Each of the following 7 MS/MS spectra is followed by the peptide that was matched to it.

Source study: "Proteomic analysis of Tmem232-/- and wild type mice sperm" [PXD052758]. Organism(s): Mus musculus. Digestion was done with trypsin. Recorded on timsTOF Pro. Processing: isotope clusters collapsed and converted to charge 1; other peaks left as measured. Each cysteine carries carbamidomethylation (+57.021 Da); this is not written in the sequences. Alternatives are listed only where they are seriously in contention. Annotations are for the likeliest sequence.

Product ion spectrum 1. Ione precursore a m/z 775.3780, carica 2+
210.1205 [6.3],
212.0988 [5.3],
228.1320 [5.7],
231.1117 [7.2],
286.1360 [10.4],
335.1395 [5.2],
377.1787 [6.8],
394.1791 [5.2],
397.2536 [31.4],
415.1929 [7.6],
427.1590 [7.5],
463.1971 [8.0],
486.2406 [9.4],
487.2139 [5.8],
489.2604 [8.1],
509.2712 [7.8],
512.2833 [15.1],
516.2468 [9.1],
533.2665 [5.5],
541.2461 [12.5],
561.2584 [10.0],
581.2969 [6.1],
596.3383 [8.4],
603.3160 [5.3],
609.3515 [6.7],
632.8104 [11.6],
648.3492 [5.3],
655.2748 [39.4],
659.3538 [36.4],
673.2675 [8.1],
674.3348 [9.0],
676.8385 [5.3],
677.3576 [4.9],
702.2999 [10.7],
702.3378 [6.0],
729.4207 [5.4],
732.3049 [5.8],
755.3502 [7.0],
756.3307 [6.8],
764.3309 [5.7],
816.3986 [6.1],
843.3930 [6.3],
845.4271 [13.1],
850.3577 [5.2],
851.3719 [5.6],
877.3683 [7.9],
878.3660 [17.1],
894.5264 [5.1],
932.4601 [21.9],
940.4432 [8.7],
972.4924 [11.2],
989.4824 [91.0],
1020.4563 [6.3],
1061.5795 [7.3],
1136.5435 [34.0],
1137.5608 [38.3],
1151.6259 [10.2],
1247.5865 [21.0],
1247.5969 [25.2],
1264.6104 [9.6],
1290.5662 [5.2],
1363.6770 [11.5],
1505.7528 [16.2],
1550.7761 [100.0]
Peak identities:
397.2536 y3 +HIK
512.2833 y4 +D
659.3538 y5 +F
845.4271 y6 +W
932.4601 y7 +S
989.4824 y8 +G
1136.5435 y9 +F
1264.6104 y10 +Q
632.8104 y10++
1363.6770 y11 +V
286.1360 b3 +GEV
561.2584 b5 +QF
1290.5662 b11
486.2406 y8-H2O++
1247.5865 y10-NH3
1020.4563 b9-H2O
Call: GEVQFGSWFDHIK, near certain, 99%
Chemical formula: C73H100N18O20 | Precursor mass error: +3.4 ppm | Bonds covered: 10 of 12 | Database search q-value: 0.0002 | Source protein: Sulfotransferase 2B1 (Sult2b1, O35400)

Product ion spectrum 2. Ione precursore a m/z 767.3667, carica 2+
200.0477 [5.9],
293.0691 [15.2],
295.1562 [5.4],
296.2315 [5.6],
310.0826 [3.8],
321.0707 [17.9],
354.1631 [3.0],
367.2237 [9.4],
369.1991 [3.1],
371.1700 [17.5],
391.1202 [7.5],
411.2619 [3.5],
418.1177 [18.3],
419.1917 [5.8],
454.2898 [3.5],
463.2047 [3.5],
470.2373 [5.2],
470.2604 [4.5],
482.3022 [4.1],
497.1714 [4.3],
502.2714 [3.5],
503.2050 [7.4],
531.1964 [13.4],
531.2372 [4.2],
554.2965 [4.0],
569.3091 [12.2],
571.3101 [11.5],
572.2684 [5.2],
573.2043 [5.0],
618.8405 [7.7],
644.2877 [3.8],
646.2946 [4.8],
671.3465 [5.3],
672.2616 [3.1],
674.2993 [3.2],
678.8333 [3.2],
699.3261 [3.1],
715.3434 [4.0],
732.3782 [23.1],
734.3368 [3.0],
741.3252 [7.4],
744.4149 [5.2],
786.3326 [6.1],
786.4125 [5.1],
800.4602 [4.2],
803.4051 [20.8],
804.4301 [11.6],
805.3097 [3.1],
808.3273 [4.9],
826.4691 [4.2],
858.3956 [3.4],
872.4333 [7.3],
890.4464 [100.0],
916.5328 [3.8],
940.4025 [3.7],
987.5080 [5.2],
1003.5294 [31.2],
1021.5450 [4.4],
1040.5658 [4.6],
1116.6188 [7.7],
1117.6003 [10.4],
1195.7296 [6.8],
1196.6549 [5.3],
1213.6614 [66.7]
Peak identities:
569.3091 y5
732.3782 y6 +Y
803.4051 y7 +A
890.4464 y8 +S
1003.5294 y9 +L
502.2714 y9++
1116.6188 y10 +L
1213.6614 y11 +P
321.0707 b2 +CC
418.1177 b3 +P
531.1964 b4 +L
644.2877 b5 +L
295.1562 y2-NH3
715.3434 y6-NH3
872.4333 y8-H2O
1196.6549 y11-NH3
678.8333 y12-NH3++
293.0691 a2
411.2619 internal PLLS
Call: CCPLLSAYVASHR, near certain, 99%
Chemical formula: C65H104N20O19S2 | Precursor mass error: -2.6 ppm | Bonds covered: 7 of 12 | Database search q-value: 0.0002 | Source protein: Golgi resident protein GCP60 (Acbd3, Q8BMP6)

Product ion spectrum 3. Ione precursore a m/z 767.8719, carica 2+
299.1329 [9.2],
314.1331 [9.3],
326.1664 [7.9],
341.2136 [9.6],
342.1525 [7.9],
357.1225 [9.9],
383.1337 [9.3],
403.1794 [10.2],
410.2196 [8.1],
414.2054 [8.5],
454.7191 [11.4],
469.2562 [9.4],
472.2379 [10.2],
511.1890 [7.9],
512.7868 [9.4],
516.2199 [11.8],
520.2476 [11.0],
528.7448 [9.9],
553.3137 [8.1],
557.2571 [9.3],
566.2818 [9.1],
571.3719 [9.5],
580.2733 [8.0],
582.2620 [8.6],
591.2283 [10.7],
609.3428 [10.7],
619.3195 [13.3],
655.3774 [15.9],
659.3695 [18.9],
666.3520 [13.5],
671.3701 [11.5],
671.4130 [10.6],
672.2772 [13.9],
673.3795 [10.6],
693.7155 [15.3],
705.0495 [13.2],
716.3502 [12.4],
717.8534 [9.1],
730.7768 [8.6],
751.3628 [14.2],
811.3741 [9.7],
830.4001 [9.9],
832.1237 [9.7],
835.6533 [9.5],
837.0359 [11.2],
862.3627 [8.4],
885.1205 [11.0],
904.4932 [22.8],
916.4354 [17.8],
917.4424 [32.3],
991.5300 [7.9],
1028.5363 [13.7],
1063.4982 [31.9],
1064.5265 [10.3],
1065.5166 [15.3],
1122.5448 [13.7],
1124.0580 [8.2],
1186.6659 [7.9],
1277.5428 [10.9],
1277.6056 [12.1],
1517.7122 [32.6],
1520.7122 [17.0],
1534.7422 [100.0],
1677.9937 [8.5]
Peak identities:
916.4354 y7
1063.4982 y8 +F
1277.6056 y10 +DV
472.2379 b4
619.3195 b5 +F
1534.7422 parent
Call: KEDVFSCFSFLR, very likely, 90%
Chemical formula: C70H103N17O20S | Precursor mass error: +0.4 ppm | Bonds covered: 3 of 11 | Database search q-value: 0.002 | Source protein: Dihydroxyacetone phosphate acyltransferase (Gnpat, P98192)

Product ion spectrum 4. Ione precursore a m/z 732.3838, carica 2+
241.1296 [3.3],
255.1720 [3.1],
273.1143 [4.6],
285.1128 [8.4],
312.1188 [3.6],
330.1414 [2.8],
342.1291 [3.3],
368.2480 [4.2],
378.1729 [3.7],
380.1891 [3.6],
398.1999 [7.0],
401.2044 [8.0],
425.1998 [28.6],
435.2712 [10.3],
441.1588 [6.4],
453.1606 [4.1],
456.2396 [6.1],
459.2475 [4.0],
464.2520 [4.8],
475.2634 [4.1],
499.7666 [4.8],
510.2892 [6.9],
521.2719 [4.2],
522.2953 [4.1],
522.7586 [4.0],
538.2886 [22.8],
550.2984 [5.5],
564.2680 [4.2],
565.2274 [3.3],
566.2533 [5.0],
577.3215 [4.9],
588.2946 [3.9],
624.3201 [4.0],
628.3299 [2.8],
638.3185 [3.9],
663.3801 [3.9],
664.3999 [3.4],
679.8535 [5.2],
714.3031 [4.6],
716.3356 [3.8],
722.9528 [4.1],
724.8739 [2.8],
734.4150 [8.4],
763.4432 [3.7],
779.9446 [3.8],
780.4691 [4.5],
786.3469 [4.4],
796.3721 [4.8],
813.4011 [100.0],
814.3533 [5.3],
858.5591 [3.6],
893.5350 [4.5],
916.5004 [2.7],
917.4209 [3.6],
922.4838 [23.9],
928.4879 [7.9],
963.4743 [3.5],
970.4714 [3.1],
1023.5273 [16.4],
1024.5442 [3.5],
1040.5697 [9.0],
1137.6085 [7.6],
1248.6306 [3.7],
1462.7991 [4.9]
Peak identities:
459.2475 y3 +FHR
588.2946 y4 +E
813.4011 y7 +PGA
312.1188 b3 +(pyro)-QAE
425.1998 b4 +L
538.2886 b5 +L
796.3721 y7-NH3
398.1999 y7-H2O++
510.2892 a5
Call: (pyro)-QAELLLPGAEFHR, near certain, 99%
Chemical formula: C67H102N18O19 | Precursor mass error: -2.6 ppm | Bonds covered: 6 of 12 | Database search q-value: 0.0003 | Source protein: Tripeptidyl-peptidase 1 (Tpp1, O89023)

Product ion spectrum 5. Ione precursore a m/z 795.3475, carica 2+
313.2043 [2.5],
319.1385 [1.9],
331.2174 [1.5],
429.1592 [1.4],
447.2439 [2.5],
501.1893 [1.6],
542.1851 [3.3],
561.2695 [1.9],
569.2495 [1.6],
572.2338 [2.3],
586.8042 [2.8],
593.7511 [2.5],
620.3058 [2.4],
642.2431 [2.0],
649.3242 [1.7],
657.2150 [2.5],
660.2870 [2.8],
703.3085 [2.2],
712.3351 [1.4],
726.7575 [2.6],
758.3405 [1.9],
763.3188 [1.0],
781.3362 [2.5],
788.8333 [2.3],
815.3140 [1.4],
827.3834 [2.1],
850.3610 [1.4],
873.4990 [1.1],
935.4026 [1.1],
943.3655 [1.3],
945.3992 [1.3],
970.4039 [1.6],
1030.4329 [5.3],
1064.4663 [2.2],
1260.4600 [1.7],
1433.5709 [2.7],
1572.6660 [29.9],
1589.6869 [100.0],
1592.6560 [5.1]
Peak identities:
331.2174 y2 +RR
561.2695 y4 +DD
763.3188 y6 +SD
850.3610 y7 +S
313.2043 y2-H2O
970.4039 y8-NH3
1589.6869 parent
Call: LCLSEHSSDDDRR, very likely, 90%
Chemical formula: C61H100N22O26S | Precursor mass error: -6.0 ppm | Bonds covered: 4 of 12 | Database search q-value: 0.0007 | Source protein: Reversion-inducing cysteine-rich protein with Kazal motifs (Reck, Q9Z0J1)

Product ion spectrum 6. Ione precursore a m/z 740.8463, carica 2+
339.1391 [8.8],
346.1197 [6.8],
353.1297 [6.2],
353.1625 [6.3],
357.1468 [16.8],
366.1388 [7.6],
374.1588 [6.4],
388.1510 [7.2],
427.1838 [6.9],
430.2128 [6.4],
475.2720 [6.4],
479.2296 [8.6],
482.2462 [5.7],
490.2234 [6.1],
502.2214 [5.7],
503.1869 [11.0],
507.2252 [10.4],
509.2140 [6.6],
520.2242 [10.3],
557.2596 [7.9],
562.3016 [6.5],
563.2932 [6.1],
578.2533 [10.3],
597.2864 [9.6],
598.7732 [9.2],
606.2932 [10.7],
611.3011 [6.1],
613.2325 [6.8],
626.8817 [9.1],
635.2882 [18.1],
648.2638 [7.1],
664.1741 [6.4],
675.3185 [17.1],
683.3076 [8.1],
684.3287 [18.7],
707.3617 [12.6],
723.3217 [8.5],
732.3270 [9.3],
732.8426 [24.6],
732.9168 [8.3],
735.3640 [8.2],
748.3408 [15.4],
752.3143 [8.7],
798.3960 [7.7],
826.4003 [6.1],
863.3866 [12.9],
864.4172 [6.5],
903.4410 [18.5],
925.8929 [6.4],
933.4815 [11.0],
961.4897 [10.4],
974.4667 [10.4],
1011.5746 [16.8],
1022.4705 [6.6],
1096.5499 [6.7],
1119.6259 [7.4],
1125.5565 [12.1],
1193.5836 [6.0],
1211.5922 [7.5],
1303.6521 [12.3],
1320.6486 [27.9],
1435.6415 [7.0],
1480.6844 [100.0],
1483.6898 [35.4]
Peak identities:
507.2252 y4
578.2533 y5 +A
863.3866 y8 +GID
1320.6486 y12
675.3185 b6
974.4667 b9 +IDA
732.3270 parent-NH3++
1480.6844 parent
Call: CRLTSGIDACEAK, very likely, 90%
Chemical formula: C58H101N19O22S2 | Precursor mass error: -2.0 ppm | Bonds covered: 5 of 12 | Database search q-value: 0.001 | Source protein: Serine/threonine-protein kinase 31 (Stk31, Q99MW1)

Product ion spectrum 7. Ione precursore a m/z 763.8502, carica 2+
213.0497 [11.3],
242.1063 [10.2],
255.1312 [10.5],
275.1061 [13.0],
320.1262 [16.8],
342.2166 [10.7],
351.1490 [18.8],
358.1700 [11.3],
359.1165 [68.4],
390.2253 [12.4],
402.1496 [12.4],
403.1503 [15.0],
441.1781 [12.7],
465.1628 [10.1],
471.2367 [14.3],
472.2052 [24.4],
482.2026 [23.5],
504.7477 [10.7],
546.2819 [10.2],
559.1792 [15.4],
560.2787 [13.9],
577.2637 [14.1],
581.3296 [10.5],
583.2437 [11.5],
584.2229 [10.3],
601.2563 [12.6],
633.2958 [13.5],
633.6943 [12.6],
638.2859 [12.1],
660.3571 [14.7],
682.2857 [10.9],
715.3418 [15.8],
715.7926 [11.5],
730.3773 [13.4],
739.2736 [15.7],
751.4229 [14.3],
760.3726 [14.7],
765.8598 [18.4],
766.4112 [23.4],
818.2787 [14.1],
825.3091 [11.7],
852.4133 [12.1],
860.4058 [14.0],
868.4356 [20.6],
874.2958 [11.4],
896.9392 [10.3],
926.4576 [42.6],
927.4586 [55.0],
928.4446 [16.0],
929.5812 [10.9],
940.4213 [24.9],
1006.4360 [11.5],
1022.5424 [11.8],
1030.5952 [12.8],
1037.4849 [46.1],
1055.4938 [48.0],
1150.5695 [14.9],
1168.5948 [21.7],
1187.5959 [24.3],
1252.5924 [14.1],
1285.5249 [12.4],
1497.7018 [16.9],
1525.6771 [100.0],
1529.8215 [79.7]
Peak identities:
926.4576 y8
1055.4938 y9 +E
1168.5948 y10 +I
359.1165 b3 +NDE
472.2052 b4 +I
601.2563 b5 +E
1037.4849 y9-H2O
1150.5695 y10-H2O
213.0497 b2-NH3
583.2437 b5-H2O
584.2229 b5-NH3
Call: NDEIEPAAFTYEK, very likely, 90%
Chemical formula: C68H99N15O25 | Precursor mass error: -5.1 ppm | Bonds covered: 3 of 12 | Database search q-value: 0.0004 | Source protein: 1-phosphatidylinositol 4,5-bisphosphate phosphodiesterase (Plcb4, Q91UZ1)